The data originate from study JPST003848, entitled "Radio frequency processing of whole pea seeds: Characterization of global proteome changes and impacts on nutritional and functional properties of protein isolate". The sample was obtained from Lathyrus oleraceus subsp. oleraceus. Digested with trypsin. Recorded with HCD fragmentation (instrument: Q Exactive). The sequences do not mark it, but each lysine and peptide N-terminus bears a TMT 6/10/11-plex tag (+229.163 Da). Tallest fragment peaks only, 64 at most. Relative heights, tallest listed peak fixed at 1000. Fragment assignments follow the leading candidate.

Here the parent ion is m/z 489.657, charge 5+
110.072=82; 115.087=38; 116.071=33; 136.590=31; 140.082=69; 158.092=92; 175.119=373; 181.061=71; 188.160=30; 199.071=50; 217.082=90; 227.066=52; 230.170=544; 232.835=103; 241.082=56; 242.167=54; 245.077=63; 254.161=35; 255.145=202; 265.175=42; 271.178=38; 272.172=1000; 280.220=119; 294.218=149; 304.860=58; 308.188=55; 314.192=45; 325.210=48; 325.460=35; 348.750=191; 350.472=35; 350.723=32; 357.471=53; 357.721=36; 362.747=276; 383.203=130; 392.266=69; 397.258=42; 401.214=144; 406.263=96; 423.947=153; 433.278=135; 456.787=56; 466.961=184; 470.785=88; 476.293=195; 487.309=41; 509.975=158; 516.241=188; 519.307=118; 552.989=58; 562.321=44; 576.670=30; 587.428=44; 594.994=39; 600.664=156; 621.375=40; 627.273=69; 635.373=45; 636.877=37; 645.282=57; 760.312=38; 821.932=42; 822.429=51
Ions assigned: 175.119: y1, 272.172: y2, 136.590: y2²⁺, 401.214: y3, 516.241: y4, 645.282: y5, 760.312: y6, 587.428: b1, 294.218: b1²⁺, 362.747: b2²⁺, 242.167: b2³⁺, 406.263: b3²⁺, 271.178: b3³⁺, 470.785: b4²⁺, 314.192: b4³⁺, 433.278: b5³⁺, 476.293: b6³⁺, 519.307: b7³⁺, 562.321: b8³⁺, 600.664: b9³⁺, 158.092: y1-NH3, 254.161: y2-H2O, 255.145: y2-NH3, 383.203: y3-H2O, 627.273: y5-H2O, 397.258: b3-H2O²⁺, 199.071: internal SE-H2O, 217.082: internal SE, 227.066: internal ED-H2O, 245.077: internal ED, 487.309: internal EK, 110.072: immonium H, 230.170: intact tag
Best candidate: KHSEKEEEDEDEPR
Estimated confidence: 99%
Molecular formula: C94[13C]12H169N24[15N]3O38; Monoisotopic mass: 2443.2435 Da; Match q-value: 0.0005; Precursor neutral mass: 2443.249 Da